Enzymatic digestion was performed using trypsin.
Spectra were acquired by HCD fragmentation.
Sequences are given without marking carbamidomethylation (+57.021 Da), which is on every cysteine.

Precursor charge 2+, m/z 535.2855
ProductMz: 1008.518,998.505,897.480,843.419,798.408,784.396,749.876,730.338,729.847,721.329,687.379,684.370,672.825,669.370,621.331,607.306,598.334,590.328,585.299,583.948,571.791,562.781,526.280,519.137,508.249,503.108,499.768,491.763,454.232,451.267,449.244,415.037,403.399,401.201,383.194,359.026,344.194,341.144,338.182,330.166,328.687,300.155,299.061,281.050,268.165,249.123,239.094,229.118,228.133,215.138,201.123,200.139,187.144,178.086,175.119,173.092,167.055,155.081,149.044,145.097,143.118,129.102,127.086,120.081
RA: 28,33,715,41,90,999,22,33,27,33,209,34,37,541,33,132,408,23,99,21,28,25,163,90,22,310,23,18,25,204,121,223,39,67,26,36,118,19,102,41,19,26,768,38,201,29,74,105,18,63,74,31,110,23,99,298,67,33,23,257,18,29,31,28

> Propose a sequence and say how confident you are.
ATLN[+0.9840]AFLYR (very high)

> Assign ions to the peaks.
immonium F 120.081, a2 145.097, b2-18 155.081, b2 173.092, y1 175.119, internal TL-28 187.144, internal LN[+0.9840]-28 201.123, internal TL 215.138, internal LN[+0.9840] 229.118, b3-18 268.165, internal LN[+0.9840]A 300.155, internal TLN[+0.9840] 330.166, y2 338.182, b4-18 383.194, b4 401.201, y7(2+) 449.244, y3 451.267, b5-18 454.232, y8(2+) 499.768, precursor-18(2+) 526.280, y4 598.334, y5 669.370, y6 784.396, y7 897.480

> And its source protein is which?
ATPase family AAA domain-containing protein 3A (ATAD3A, Q9NVI7), residues 431 to 439 (other genes whose proteins hold it: 1).

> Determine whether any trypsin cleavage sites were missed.
None.